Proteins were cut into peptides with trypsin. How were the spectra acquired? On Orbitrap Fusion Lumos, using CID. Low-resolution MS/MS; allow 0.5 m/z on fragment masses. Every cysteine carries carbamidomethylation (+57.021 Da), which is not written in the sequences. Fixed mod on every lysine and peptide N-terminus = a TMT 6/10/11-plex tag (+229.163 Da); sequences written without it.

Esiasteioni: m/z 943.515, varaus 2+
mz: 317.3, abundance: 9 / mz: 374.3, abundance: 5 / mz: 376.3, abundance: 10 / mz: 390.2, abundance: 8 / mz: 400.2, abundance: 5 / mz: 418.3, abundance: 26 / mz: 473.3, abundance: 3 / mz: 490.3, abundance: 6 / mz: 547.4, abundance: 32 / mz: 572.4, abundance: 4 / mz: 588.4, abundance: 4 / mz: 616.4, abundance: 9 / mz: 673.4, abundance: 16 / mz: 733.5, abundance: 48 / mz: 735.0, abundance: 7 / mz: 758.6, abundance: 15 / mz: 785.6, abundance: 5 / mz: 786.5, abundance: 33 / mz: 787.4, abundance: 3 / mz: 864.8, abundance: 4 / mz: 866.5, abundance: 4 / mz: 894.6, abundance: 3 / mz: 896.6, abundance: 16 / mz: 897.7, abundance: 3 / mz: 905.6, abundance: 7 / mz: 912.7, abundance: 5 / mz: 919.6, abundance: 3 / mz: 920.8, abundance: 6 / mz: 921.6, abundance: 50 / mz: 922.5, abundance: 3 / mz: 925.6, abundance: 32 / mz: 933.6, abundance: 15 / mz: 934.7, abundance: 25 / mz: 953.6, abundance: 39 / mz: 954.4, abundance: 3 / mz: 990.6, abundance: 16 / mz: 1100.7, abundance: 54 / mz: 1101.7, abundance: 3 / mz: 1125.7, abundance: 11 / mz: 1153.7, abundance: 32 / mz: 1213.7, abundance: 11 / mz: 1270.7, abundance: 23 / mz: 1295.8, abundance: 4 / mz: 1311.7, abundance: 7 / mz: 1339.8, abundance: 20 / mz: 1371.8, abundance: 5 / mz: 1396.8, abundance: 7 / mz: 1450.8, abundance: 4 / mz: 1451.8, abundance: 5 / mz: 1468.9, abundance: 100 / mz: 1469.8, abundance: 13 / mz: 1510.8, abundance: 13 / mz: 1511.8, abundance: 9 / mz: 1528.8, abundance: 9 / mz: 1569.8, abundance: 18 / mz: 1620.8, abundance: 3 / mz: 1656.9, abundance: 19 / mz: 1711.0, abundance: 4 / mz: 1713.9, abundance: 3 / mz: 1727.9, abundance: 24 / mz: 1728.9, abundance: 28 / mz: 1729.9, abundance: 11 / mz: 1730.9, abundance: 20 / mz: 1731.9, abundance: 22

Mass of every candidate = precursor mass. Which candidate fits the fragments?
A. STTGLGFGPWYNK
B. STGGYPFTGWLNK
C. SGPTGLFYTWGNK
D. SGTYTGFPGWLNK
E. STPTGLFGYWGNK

E, which is STPTGLFGYWGNK. The matched b and y ions number 10 for A, 11 for B, 13 for C, 8 for D and 25 for E.

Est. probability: 99%
Peaks accounted for:
b1	317.3
y1	376.3
a2	390.2
b2-H2O	400.2
b2	418.3
y2-NH3	473.3
y2	490.3
y3	547.4
a4	588.4
b4	616.4
b5	673.4
y4	733.5
y11 2+	735.0
a6	758.6
y12 2+	785.6
b6	786.5
b6 iso1	787.4
y5	896.6
y5 iso1	897.7
a7	905.6
b7	933.6
precursor-H2O 2+	934.7
y6	953.6
y6 iso1	954.4
b8	990.6
y7	1100.7
y7 iso1	1101.7
a9	1125.7
b9	1153.7
y8	1213.7
y9	1270.7
a10	1311.7
b10	1339.8
y10	1371.8
b11	1396.8
y11-H2O	1450.8
y11-NH3	1451.8
y11	1468.9
y11 iso1	1469.8
b12	1510.8
b12 iso1	1511.8
y12	1569.8